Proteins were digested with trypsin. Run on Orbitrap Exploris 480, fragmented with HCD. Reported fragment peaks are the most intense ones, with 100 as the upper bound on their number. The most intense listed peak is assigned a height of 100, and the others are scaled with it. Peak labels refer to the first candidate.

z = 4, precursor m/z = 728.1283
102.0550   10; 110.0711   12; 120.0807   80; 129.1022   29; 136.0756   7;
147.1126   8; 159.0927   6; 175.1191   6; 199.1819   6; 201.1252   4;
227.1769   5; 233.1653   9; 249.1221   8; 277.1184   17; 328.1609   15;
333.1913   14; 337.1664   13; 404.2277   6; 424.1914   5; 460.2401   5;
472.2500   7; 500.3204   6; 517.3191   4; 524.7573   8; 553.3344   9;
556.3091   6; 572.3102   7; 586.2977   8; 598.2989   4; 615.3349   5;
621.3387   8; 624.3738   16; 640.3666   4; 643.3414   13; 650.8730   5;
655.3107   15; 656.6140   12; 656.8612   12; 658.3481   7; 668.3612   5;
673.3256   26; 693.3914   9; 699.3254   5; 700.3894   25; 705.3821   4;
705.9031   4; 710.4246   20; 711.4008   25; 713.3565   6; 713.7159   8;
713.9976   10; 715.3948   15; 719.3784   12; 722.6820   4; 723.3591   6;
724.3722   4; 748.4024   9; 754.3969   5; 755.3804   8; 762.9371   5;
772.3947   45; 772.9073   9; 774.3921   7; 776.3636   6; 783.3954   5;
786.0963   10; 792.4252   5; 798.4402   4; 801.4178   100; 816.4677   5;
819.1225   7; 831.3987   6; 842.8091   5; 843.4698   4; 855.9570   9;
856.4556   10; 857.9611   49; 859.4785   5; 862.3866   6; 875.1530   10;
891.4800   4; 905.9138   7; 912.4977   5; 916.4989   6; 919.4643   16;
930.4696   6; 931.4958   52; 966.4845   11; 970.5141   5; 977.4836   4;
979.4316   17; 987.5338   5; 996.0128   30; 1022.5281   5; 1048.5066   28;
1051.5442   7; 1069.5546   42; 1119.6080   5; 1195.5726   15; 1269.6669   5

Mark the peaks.
y14++ 801.4178
imm F 120.0807
y16++ 931.4958
y15++ 857.9611
b8 772.3947
y18++ 1069.5546
y17++ 996.0128
y1-H2O 129.1022
b10 1048.5066
b7 673.3256
int(FE) 277.1184
b9 919.4643
y12++ 715.3948
b7-H2O++ 328.1609
b11 1195.5726
b7-H2O 655.3107
y2 333.1913
b7++ 337.1664
imm E 102.0550
y13++ 772.9073
int(FE-CO) 249.1221
b6 586.2977
y1 147.1126
y16+++ 621.3387
b8-NH3 755.3804
b10++ 524.7573
y15+++ 572.3102
b5 472.2500
imm W 159.0927
y3 404.2277
int(IL-CO) 199.1819
b8-H2O 754.3969
b9++ 460.2401
y7 816.4677
int(IL) 227.1769
y14-H2O++ 792.4252
y11++ 650.8730
y4 517.3191
b11++ 598.2989
y7-H2O 798.4402

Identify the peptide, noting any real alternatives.
KGGTQNSVFEFIGDEAREKGEILAWK
Posterior probability: 0.99

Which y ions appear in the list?
y1, y2, y3, y4, y7, y11, y12, y13, y14, y15, y16, y17 and y18.

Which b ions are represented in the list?
b5, b6, b7, b8, b9, b10 and b11.

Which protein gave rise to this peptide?
Uncharacterized protein (Amuc_0743, B2UQ44), residues 129 to 154.